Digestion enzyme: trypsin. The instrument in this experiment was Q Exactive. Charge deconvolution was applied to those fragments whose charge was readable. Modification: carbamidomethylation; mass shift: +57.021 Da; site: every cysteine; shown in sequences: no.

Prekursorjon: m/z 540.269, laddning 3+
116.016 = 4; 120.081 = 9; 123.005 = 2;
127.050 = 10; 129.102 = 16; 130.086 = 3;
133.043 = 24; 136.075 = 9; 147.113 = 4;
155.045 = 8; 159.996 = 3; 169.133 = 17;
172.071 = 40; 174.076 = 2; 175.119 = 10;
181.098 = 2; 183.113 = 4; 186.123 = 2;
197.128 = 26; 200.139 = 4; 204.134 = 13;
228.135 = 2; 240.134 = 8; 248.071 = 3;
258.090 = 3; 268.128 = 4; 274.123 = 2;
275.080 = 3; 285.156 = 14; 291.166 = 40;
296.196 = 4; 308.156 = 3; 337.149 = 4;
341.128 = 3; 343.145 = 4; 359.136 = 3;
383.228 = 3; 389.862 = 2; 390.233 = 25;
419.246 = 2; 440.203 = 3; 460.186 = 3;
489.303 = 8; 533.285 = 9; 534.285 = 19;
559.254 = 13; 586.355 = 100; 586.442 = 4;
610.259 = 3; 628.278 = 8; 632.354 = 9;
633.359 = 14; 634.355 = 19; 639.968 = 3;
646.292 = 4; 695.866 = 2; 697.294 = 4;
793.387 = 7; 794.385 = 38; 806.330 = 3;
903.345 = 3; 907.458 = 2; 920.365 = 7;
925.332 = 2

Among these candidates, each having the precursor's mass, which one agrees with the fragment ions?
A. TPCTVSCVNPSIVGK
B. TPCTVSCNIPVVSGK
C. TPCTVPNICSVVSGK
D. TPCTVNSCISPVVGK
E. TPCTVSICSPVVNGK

Option: B; peptide: TPCTVSCNIPVVSGK.

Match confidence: very high
Peak identities:
y1-H2O: 129.102
y1-NH3: 130.086
Imm-C(cam): 133.043
y1: 147.113
b2-H2O: 181.098
y2-H2O: 186.123
y2: 204.134
y3: 291.166
PVV internal: 296.196
b3-H2O: 341.128
b3: 359.136
PVVS internal: 383.228
y4: 390.233
b4: 460.186
y5: 489.303
b5: 559.254
y6: 586.355
b6-H2O: 628.278
b6: 646.292
b8: 920.365